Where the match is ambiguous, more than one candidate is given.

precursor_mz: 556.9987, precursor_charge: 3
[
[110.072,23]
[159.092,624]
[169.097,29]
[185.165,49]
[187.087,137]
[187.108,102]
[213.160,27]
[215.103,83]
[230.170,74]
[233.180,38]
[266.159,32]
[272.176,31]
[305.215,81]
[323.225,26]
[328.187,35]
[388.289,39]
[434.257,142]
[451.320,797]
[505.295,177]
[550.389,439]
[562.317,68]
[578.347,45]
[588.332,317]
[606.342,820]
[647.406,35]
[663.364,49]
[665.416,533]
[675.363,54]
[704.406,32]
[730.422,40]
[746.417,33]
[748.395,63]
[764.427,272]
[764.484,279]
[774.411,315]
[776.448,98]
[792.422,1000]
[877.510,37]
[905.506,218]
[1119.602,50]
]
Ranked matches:
  [TMTpro]-EATWIVDVK[TMTpro] | confident
Intensity explained: 88% | Backbone bonds with an ion: 8 of 8 | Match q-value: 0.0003 | Measured neutral mass: 1667.974 Da
Ion assignments: 792.422 b4; 606.342 b3; 451.320 y1; 159.092 imm. W; 665.416 y3; 550.389 y2; 588.332 b3-H2O; 774.411 b4-H2O; 764.484 y4; 764.427 a4; 905.506 b5; 505.295 b2; 434.257 b1; 187.108 int VD-CO; 215.103 int VD; 305.215 intact tag; 1119.602 b7; 185.165 int IV-CO; 578.347 a3; 877.510 a5; 328.187 int IVD; 647.406 y3-H2O; 213.160 int IV

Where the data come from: Source species: Python bivittatus. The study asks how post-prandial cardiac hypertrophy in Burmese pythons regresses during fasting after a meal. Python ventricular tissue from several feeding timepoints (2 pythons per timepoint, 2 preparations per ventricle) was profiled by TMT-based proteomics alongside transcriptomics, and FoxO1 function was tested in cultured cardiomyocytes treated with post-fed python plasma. Conditions of this sample: material: heart ventricle tissue; mixed: pooled feeding timepoints (TMT multiplex). Proteolytic enzyme: trypsin. The peptides were measured on Q Exactive HF-X. Fragments with a clear isotope pattern were recalculated as singly charged ions.